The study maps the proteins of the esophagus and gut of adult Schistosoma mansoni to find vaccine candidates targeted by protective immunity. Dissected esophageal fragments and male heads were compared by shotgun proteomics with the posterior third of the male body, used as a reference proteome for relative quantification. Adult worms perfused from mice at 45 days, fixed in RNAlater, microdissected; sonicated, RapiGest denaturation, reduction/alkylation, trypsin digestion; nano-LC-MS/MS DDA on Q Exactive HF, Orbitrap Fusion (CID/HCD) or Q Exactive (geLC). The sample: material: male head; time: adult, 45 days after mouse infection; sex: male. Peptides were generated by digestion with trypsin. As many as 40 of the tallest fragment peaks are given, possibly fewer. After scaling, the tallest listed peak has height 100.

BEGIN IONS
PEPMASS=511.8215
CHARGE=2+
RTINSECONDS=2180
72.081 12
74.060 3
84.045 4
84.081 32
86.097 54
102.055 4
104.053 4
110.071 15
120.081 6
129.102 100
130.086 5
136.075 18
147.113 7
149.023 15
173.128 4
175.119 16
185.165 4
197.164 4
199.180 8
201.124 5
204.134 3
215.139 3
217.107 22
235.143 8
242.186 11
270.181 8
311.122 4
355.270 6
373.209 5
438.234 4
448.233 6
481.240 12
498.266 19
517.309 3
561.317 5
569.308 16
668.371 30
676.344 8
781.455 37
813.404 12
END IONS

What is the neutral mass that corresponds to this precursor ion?
Computed: 1021.628 Da. Method: (m/z − 1.00728) × 2.

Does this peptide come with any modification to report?
No, there is none to report.

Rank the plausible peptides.
#1 IKIVAPPER (confident)

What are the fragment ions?
72.081 = Imm-V, 84.045 = Imm-E-H2O, 84.081 = Imm-K-NH3, 86.097 = Imm-L/I, 102.055 = Imm-E, 175.119 = y1, 242.186 = b2, 355.270 = b3, 481.240 = y4-NH3, 498.266 = y4, 569.308 = y5, 668.371 = y6, 781.455 = y7

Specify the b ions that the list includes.
b2 and b3.

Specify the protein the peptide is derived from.
Actin-1 (P53470), residues 328 to 336; the same sequence is also encoded elsewhere (other genes: 4).

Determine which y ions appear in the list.
y1, y4, y5, y6 and y7.

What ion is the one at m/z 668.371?
m/z 668.371 is assigned as y6, that is, the last 6 residues (VAPPER), charge 1+.